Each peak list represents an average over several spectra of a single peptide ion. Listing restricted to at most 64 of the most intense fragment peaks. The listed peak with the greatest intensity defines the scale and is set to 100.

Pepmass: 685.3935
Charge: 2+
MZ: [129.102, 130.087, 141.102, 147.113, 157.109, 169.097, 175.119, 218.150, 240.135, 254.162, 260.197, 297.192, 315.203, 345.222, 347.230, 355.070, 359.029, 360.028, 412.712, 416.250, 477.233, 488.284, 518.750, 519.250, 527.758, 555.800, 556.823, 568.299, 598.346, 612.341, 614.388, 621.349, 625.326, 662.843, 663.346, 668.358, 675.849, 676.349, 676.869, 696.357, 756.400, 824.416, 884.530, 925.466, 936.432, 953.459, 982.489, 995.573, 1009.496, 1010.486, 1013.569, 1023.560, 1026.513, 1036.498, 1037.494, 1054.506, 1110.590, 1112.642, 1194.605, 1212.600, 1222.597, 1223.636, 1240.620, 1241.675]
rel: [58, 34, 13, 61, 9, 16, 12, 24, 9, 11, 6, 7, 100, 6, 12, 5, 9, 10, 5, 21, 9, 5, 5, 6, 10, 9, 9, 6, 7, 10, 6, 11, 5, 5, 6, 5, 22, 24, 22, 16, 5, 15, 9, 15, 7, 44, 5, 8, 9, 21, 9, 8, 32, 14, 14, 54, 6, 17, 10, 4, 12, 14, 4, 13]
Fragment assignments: y1 (147.113) | y1-H2O (129.102) | y1-NH3 (130.087) | y10 (1112.642) | y11 (1241.675) | y3 (347.230) | y11++ (621.349) | b11++ (612.341) | b2-H2O (240.135) | y8 (884.530) | b10++ (555.800) | y10++ (556.823) | y9 (1013.569) | y9-H2O (995.573) | b9 (1023.560) | y2 (260.197) | y6 (614.388) | b10 (1110.590) | b6 (756.400)
Peptide: KEVENRPAVSLK
Confidence in the match: 99%
PTMs: none | Monoisotopic mass: 1368.7725 Da | Matched intensity: 31% | Bonds covered: 8 of 11 | Organism: Escherichia coli

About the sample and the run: The biological source of the sample is Escherichia coli. Fragmentation | HCD.